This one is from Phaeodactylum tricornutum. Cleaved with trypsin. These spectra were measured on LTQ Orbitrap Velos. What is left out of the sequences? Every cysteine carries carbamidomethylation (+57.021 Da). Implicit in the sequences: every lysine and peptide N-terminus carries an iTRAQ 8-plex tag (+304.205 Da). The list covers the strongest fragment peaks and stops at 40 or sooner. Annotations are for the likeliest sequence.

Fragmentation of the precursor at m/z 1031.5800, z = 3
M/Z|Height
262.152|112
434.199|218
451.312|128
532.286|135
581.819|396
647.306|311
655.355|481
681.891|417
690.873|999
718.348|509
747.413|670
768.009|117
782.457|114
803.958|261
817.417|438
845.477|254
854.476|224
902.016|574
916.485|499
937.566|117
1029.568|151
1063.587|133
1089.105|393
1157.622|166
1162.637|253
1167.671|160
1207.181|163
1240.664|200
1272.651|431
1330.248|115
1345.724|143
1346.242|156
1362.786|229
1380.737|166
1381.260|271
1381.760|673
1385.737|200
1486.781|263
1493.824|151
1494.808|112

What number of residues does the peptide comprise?
Number of residues: 28.

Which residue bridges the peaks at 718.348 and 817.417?
The two peaks differ by 99.069; this matches valine (V), residue mass 99.068.

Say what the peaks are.
262.152 [y2 +SR]; 434.199 [y4 +GD]; 647.306 [y6 +NV]; 718.348 [y7 +A]; 817.417 [y8 +V]; 916.485 [y9 +V]; 1029.568 [y10 +I]; 1157.622 [y11 +Q]; 1272.651 [y12 +D]; 1385.737 [y13 +L]; 1486.781 [y14 +T]; 1162.637 [b10]; 1380.737 [b12 +FA]; 1493.824 [b13 +I]

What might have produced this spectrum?
  SNIAGGSTAVFAIITLDQIVVANVGDSR, probability 90%

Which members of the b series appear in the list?
b10, b12 and b13.